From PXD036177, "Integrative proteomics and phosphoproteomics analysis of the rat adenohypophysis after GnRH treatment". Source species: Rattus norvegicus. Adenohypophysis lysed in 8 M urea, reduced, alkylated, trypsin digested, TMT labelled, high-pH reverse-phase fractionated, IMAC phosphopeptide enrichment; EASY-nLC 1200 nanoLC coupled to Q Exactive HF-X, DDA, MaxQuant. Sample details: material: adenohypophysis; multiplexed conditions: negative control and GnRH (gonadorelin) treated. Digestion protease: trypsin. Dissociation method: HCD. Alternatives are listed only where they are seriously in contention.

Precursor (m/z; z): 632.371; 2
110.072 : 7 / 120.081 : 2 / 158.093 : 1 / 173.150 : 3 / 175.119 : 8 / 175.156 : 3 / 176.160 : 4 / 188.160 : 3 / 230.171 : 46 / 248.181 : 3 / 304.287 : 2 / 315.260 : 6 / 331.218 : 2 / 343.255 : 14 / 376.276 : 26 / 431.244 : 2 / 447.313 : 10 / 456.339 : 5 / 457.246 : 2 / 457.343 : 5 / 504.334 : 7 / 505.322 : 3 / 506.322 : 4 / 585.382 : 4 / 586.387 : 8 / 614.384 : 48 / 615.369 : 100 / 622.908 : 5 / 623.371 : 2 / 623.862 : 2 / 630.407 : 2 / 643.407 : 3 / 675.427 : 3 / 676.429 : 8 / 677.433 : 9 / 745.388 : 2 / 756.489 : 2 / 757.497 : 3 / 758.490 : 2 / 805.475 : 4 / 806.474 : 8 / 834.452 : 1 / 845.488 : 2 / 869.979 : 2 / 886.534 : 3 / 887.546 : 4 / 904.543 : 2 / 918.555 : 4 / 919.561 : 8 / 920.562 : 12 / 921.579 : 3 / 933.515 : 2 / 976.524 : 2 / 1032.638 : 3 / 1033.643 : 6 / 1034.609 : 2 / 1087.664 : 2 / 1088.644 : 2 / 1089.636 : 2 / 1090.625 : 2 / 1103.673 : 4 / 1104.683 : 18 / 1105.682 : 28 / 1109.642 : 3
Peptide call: (tmt)-TVSLSQMLR
Estimated probability: 90%
Monoisotopic mass: 1262.7219 Da; Intensity explained: 15%
Ions assigned: 158.093 is y1-NH3 | 175.119 is y1 | 230.171 is intact tag | 331.218 is b1 | 623.371 is p-H2O++ | 623.862 is p-NH3++ | 630.407 is b4 | 834.452 is y7 | 845.488 is b6 | 933.515 is y8 | 976.524 is b7 | 1089.636 is b8